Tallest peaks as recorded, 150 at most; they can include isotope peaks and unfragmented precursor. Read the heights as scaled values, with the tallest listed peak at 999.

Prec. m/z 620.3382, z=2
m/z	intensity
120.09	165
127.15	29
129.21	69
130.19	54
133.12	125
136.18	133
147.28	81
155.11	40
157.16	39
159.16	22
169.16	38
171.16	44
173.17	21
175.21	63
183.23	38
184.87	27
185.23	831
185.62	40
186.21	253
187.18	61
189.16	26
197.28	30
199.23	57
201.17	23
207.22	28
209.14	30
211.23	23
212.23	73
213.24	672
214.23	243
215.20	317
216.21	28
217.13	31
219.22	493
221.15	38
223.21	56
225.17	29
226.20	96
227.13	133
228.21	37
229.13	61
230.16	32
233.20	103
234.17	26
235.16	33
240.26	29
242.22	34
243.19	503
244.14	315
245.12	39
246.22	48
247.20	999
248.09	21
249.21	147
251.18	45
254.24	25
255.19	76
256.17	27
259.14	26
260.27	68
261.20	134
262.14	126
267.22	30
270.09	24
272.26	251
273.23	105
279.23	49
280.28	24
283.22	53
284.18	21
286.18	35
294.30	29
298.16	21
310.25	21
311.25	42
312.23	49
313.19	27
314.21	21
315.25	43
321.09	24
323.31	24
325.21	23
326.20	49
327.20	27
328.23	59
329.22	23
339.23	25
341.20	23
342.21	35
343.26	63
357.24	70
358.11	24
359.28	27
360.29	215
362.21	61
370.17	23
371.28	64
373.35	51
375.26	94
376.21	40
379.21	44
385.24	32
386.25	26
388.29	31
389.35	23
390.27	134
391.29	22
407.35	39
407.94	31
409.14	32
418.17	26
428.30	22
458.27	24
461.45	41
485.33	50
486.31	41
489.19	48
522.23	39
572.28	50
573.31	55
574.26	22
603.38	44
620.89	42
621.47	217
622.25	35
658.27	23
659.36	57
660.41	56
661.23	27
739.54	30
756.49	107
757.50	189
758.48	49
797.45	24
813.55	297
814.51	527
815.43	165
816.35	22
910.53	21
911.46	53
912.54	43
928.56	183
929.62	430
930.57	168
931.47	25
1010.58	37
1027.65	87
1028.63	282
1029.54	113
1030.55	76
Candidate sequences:
1) VLVDGPSSNVPR (99%)
Mods: none; Calculated mass: 1238.6619 Da; Precursor error: -0.0 ppm; Matched intensity: 20%; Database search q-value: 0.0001; Protein match: Large ribosomal subunit protein eL14 (LOC409290, A0A7M7GQD8); Protein positions: 36-47; Protein's organism: Apis mellifera; Measured neutral mass: 1238.662 Da
What each peak is: 185.23 [a2]; 213.24 [b2]; 813.55 [y8]; 272.26 [y2]; 928.56 [y9]; 756.49 [y7]; 1027.65 [y10]; 371.28 [y3]; 175.21 [y1]; 485.33 [y4]; 312.23 [b3]; 294.30 [b3-H2O]

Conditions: Taxon: Apis mellifera. Experimental condition: material: hemocytes; extract: cell-surface tryptic shaving peptides. Proteins were proteolysed with trypsin. Instrument: Orbitrap Exploris 240, HCD. Fragments were measured at unit resolution, so match them within 0.5 m/z.